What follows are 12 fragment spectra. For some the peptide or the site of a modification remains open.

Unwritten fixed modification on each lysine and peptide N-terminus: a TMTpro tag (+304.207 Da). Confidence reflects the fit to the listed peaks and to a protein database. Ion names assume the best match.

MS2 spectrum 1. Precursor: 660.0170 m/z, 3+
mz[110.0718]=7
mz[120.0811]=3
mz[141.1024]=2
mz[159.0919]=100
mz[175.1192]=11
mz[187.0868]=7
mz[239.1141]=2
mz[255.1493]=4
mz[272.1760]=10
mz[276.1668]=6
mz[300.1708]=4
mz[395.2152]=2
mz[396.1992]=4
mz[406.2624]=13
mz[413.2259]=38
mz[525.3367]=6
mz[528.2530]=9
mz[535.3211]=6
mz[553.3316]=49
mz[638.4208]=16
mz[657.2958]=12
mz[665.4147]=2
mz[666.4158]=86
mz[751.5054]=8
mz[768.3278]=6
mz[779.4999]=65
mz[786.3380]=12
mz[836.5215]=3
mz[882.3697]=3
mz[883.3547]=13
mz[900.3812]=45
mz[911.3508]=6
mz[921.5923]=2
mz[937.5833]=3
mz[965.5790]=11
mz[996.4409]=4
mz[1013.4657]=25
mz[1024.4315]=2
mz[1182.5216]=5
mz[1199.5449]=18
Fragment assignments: [(159.0919, "W immonium"), (666.4158, "b3"), (779.4999, "b4"), (553.3316, "b2"), (900.3812, "y7"), (413.2259, "y3"), (1013.4657, "y8"), (1199.5449, "y9"), (638.4208, "a3"), (406.2624, "b1"), (883.3547, "y7-NH3"), (657.2958, "y5"), (786.3380, "y6"), (965.5790, "b5"), (175.1192, "y1"), (272.1760, "int. IW-CO"), (528.2530, "y4"), (751.5054, "a4"), (110.0718, "H immonium"), (276.1668, "y2"), (525.3367, "a2"), (535.3211, "b2-H2O"), (768.3278, "y6-H2O"), (1182.5216, "y9-NH3"), (396.1992, "y3-NH3"), (996.4409, "y8-NH3"), (300.1708, "int. IW"), (882.3697, "y7-H2O"), (937.5833, "a5"), (120.0811, "F immonium"), (395.2152, "y3-H2O"), (239.1141, "int. HT")]
Leading candidate: TFLIWINEEDHTR, 99%
Mods: only the fixed ones
Stretches of unproven order: none

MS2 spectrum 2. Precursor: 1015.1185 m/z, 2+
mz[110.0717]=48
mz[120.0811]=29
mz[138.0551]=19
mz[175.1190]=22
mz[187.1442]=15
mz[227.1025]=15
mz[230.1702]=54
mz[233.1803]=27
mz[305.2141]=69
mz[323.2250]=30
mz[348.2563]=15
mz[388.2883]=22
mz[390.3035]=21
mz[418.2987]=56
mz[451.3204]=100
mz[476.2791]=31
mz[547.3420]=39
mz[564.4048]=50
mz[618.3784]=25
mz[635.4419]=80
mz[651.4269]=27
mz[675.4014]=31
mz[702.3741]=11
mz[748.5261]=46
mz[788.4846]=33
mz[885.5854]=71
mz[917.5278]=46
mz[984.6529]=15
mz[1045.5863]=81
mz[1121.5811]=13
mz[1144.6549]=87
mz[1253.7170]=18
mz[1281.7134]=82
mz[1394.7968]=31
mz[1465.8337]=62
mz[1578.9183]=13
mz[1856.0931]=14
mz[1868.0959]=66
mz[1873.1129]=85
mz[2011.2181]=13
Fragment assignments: [(451.3204, "y1"), (1144.6549, "b8"), (1281.7134, "b9"), (1045.5863, "b7"), (635.4419, "y3"), (885.5854, "y5"), (305.2141, "cleaved tag"), (1465.8337, "b11"), (418.2987, "b1"), (564.4048, "y2"), (110.0717, "H immonium"), (748.5261, "y4"), (917.5278, "b6"), (547.3420, "b2"), (788.4846, "b5"), (1394.7968, "b10"), (675.4014, "b4"), (618.3784, "b3"), (390.3035, "a1"), (1253.7170, "a9"), (984.6529, "y6"), (1578.9183, "b12")]
Leading candidate: LEAGLEQVHLALK, 99%
Mods: only the fixed ones
Stretches of unproven order: none

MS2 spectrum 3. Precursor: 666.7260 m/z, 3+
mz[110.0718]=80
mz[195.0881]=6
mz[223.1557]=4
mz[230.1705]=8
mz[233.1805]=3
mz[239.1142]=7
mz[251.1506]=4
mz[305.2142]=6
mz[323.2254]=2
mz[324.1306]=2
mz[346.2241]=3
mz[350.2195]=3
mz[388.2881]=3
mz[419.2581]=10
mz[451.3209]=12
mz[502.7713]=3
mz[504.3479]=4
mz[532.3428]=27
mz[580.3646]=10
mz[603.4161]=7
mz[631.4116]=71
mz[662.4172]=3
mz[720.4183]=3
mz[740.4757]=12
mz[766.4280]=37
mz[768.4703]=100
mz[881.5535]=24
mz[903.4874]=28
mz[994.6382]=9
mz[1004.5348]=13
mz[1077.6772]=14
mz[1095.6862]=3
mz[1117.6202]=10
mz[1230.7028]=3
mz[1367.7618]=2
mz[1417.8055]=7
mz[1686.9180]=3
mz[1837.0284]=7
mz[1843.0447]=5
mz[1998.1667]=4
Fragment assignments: [(768.4703, "b4"), (110.0718, "H immonium"), (631.4116, "b3"), (766.4280, "y4"), (903.4874, "y5"), (532.3428, "b2"), (881.5535, "b5"), (1077.6772, "b7-H2O"), (1004.5348, "y6"), (740.4757, "a4"), (451.3209, "y1"), (419.2581, "b1"), (1117.6202, "y7"), (580.3646, "y2"), (994.6382, "b6"), (239.1142, "int. TH"), (603.4161, "a3"), (305.2142, "cleaved tag"), (195.0881, "int. HG"), (504.3479, "a2"), (223.1557, "int. HI-CO"), (1998.1667, "parent"), (251.1506, "int. HI"), (1095.6862, "b7"), (502.7713, "y6²⁺"), (1230.7028, "y8"), (350.2195, "int. LVH"), (1367.7618, "y9"), (324.1306, "int. HGE")]
Leading candidate: NLVHIITHGEEK, 99%
Mods: only the fixed ones
Stretches of unproven order: G9-E10

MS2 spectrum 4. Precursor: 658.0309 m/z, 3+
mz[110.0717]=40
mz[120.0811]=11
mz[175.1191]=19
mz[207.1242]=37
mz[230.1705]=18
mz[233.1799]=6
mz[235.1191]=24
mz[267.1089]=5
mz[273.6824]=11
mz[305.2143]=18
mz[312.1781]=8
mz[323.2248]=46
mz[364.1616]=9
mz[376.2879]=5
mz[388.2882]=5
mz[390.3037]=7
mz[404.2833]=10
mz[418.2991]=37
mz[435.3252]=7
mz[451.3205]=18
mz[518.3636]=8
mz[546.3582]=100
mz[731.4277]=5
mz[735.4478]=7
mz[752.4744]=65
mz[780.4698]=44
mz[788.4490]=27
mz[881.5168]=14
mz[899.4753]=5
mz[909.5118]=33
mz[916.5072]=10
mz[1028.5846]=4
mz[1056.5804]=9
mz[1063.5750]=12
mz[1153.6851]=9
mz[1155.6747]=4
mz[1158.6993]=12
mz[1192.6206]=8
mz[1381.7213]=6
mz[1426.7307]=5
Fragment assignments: [(546.3582, "b2"), (418.2991, "b1"), (175.1191, "y1"), (305.2143, "cleaved tag"), (518.3636, "a2"), (390.3037, "a1"), (1426.7307, "y12")]
Leading candidate: LQPQEAPETETRLR, 60%; or something unlisted, 40%

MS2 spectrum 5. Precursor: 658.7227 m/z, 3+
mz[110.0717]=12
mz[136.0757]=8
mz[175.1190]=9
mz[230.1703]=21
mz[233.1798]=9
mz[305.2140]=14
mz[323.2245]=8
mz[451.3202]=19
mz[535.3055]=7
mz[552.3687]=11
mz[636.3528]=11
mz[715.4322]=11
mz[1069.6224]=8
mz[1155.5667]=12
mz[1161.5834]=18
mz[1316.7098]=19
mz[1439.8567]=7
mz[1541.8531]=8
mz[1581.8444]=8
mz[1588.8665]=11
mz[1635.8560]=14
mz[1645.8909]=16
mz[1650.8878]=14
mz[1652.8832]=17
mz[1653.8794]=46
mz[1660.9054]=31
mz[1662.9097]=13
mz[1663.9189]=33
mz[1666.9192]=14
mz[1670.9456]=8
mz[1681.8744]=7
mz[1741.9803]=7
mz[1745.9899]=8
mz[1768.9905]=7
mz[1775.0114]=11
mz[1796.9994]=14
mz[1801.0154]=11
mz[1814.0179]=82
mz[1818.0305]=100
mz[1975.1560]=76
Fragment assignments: [(451.3202, "y1"), (305.2140, "cleaved tag"), (715.4322, "y3"), (552.3687, "y2"), (636.3528, "b3"), (136.0757, "Y immonium"), (1069.6224, "y7"), (1439.8567, "y10"), (535.3055, "b2")]
Leading candidate: TETIRPASVYTK, 90%
Mods: only the fixed ones
Stretches of unproven order: T1-E2, I4-R5, P6-V9

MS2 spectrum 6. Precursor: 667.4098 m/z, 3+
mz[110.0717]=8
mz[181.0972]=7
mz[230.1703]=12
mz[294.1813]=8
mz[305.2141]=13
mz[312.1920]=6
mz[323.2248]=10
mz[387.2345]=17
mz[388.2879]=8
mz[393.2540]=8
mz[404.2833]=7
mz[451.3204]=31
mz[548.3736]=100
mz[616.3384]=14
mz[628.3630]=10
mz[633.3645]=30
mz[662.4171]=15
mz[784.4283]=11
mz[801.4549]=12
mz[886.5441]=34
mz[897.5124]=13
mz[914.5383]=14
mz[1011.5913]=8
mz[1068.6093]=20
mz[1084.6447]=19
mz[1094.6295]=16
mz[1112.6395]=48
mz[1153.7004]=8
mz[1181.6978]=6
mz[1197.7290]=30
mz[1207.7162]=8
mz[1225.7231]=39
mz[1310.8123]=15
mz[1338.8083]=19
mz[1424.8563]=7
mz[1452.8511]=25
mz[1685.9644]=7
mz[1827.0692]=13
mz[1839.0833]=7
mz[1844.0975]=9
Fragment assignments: [(548.3736, "y2"), (1112.6395, "b8"), (1225.7231, "b9"), (886.5441, "a6"), (451.3204, "y1"), (1197.7290, "a9"), (633.3645, "b3"), (1452.8511, "b11"), (1084.6447, "a8"), (1338.8083, "b10"), (1094.6295, "b8-H2O"), (1310.8123, "a10"), (662.4171, "y3"), (616.3384, "b3-NH3"), (914.5383, "b6"), (305.2141, "cleaved tag"), (897.5124, "b6-NH3"), (801.4549, "b5"), (784.4283, "b5-NH3"), (1207.7162, "b9-H2O"), (1011.5913, "b7"), (294.1813, "int. LPT-H2O"), (1424.8563, "a11"), (312.1920, "int. LPT")]
Leading candidate: GRDPALPTLLNPK, 99%
Mods: only the fixed ones
Stretches of unproven order: G1-D3, P4-A5

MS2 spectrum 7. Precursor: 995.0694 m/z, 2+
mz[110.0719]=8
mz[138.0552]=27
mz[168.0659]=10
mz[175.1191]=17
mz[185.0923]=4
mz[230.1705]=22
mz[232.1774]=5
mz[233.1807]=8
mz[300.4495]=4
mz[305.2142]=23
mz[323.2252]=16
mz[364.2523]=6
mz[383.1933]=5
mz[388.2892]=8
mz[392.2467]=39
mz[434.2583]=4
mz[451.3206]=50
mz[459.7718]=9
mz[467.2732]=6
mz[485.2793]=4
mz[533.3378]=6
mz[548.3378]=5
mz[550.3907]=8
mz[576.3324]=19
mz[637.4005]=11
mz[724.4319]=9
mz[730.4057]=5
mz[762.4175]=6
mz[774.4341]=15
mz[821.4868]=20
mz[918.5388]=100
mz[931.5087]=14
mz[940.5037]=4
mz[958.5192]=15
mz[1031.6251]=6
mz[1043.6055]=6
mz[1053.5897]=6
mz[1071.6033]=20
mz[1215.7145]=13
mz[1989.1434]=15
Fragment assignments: [(918.5388, "y5"), (451.3206, "y1"), (392.2467, "b1"), (305.2142, "cleaved tag"), (1071.6033, "b8"), (821.4868, "y4"), (576.3324, "b3"), (1989.1434, "parent"), (958.5192, "b7"), (774.4341, "b5"), (1215.7145, "y8"), (637.4005, "y2"), (724.4319, "y3"), (364.2523, "a1"), (1043.6055, "a8"), (1031.6251, "y6"), (1053.5897, "b8-H2O"), (383.1933, "int. PSPT"), (548.3378, "a3"), (185.0923, "int. PS"), (940.5037, "b7-H2O")]
Leading candidate: SPSPTPSLPPSWK, 99%
Mods: only the fixed ones
Stretches of unproven order: P2-S3, P4-T5, P6-S7

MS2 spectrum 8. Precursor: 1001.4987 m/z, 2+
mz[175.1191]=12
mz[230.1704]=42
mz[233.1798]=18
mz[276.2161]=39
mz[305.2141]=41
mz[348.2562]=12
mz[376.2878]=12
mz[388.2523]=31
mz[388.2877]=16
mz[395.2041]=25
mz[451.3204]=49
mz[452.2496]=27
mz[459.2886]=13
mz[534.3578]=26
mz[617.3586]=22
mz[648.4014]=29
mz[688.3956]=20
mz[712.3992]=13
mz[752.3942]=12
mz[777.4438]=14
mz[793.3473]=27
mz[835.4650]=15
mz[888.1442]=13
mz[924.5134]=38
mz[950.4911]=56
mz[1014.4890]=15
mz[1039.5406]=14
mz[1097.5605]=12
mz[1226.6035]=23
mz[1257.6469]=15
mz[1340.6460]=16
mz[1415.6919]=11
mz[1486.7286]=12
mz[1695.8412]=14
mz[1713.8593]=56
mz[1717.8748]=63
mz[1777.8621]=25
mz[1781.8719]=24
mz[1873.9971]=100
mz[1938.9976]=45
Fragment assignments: [(950.4911, "b7-CH4SO"), (451.3204, "y1"), (305.2141, "cleaved tag"), (924.5134, "y5-CH4SO"), (648.4014, "y3-CH4SO"), (452.2496, "b1"), (534.3578, "y2-CH4SO"), (1226.6035, "b9-CH4SO"), (617.3586, "b4-CH4SO"), (688.3956, "b5-CH4SO"), (1340.6460, "b10-CH4SO"), (1014.4890, "b7"), (1257.6469, "y8-CH4SO"), (835.4650, "b6-CH4SO"), (777.4438, "y4-CH4SO"), (1039.5406, "y6-CH4SO"), (459.2886, "b2-CH4SO"), (712.3992, "y3"), (1097.5605, "b8-CH4SO"), (752.3942, "b5")]
Leading candidate: M[Oxidation]AGTAFDFENM[Oxidation]K, 90%
Mods: oxidation on M1 and oxidation on M11
Stretches of unproven order: A2-A5, F6-D7, F8-E9, N10-M11

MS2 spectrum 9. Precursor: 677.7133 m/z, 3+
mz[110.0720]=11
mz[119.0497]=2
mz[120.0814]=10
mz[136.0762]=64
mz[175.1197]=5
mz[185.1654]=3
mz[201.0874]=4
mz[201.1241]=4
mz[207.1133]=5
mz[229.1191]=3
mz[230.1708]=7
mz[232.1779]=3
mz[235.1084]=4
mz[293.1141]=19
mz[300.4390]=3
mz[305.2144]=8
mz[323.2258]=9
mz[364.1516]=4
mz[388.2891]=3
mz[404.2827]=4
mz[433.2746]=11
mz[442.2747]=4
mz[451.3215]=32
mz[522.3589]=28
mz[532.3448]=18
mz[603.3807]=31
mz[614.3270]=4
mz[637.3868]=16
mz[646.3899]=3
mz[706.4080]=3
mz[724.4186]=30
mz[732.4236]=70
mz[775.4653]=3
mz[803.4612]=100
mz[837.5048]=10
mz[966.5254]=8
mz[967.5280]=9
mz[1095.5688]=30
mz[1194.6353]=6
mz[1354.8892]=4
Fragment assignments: [(803.4612, "b5"), (732.4236, "b4"), (136.0762, "Y immonium"), (451.3215, "y1"), (603.3807, "b3"), (1095.5688, "b7"), (724.4186, "y4"), (522.3589, "y2"), (293.1141, "int. YE"), (532.3448, "b2"), (637.3868, "y3"), (433.2746, "b1"), (837.5048, "y5"), (967.5280, "b6 M+1"), (305.2144, "cleaved tag"), (966.5254, "b6"), (1194.6353, "b8"), (207.1133, "int. AY-CO"), (235.1084, "int. AY"), (201.1241, "int. LS"), (364.1516, "int. EAY"), (201.0874, "int. AE"), (706.4080, "y4-H2O"), (229.1191, "int. EV"), (775.4653, "a5")]
Leading candidate: QVAEAYEVLSDAK, 99%
Mods: only the fixed ones
Stretches of unproven order: none

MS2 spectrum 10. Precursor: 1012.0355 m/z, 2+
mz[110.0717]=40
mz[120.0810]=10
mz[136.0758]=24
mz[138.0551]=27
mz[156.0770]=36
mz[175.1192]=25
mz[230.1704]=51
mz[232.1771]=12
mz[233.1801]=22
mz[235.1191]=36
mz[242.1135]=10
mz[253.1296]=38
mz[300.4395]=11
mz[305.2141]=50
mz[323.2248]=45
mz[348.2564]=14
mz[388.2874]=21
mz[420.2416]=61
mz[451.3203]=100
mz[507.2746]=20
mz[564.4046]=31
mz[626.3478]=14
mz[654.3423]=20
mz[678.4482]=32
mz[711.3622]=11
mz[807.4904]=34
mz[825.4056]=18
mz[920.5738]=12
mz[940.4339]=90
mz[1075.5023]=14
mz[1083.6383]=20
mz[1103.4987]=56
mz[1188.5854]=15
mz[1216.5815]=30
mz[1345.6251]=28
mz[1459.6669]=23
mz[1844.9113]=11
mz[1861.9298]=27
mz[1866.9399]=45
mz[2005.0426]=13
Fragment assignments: [(451.3203, "y1"), (940.4339, "b6"), (420.2416, "b1"), (1103.4987, "b7"), (305.2141, "cleaved tag"), (807.4904, "y4"), (678.4482, "y3"), (564.4046, "y2"), (1216.5815, "b8"), (1345.6251, "b9"), (136.0758, "Y immonium"), (1459.6669, "b10"), (507.2746, "b2"), (654.3423, "b3"), (1083.6383, "y6"), (825.4056, "b5"), (1188.5854, "a8"), (1075.5023, "a7"), (626.3478, "a3"), (920.5738, "y5"), (711.3622, "b4"), (120.0810, "F immonium")]
Leading candidate: DSFGNDYIENLK, 99%
Mods: only the fixed ones
Stretches of unproven order: none

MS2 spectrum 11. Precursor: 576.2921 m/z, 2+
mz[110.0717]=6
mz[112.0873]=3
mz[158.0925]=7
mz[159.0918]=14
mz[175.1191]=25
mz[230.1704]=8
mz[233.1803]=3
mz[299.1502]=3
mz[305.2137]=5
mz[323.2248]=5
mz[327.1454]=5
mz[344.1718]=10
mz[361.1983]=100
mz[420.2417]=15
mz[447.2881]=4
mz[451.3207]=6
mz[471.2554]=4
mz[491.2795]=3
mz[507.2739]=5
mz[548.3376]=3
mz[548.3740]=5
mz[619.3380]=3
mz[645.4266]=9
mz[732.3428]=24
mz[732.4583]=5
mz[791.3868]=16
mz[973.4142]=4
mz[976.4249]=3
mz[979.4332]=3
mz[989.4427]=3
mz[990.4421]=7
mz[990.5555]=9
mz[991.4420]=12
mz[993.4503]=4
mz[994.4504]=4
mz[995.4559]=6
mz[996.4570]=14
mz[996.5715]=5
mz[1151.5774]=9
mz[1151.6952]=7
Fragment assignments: [(361.1983, "y2"), (175.1191, "y1"), (732.3428, "y6"), (791.3868, "b5"), (420.2417, "b1"), (159.0918, "W immonium"), (344.1718, "y2-NH3"), (1151.5774, "parent"), (158.0925, "y1-NH3"), (305.2137, "cleaved tag"), (491.2795, "b2"), (619.3380, "b3"), (112.0873, "R-NH3 immonium")]
Leading candidate: DAQGDWR, 95%
Mods: only the fixed ones
Stretches of unproven order: G4-D5

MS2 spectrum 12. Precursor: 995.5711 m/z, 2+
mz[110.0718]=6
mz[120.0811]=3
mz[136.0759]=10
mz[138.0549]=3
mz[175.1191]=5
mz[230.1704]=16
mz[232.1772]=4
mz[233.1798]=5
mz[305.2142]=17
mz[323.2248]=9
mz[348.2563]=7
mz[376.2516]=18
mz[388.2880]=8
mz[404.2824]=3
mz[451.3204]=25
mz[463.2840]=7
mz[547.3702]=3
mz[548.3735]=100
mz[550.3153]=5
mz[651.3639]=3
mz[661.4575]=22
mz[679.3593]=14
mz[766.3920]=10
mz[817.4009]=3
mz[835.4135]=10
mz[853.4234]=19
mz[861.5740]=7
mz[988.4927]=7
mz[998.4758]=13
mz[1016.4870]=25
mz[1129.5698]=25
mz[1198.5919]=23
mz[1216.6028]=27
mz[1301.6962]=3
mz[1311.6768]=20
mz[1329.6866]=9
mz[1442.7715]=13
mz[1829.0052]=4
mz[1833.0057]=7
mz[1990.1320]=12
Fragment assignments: [(548.3735, "y2"), (1216.6028, "b9"), (1129.5698, "b8"), (451.3204, "y1"), (1016.4870, "b7"), (1198.5919, "b9-H2O"), (661.4575, "y3"), (1311.6768, "b10-H2O"), (853.4234, "b6"), (376.2516, "b1"), (305.2142, "cleaved tag"), (679.3593, "b4"), (998.4758, "b7-H2O"), (1442.7715, "b11"), (1990.1320, "parent"), (766.3920, "b5"), (835.4135, "b6-H2O"), (136.0759, "Y immonium"), (1329.6866, "b10"), (988.4927, "a7"), (463.2840, "b2"), (861.5740, "y5"), (348.2563, "a1"), (550.3153, "b3"), (1301.6962, "a10"), (651.3639, "a4")]
Leading candidate: ASSESSYLSILPK, 99%
Mods: only the fixed ones
Stretches of unproven order: none

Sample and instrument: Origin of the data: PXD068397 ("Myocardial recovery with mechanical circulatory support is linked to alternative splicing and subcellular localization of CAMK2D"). The sample is from Homo sapiens. The peptides come from proteins digested with trypsin. The instrument used was Q Exactive HF-X. Fragment m/z values are singly charged equivalents where a charge could be assigned, and as recorded otherwise.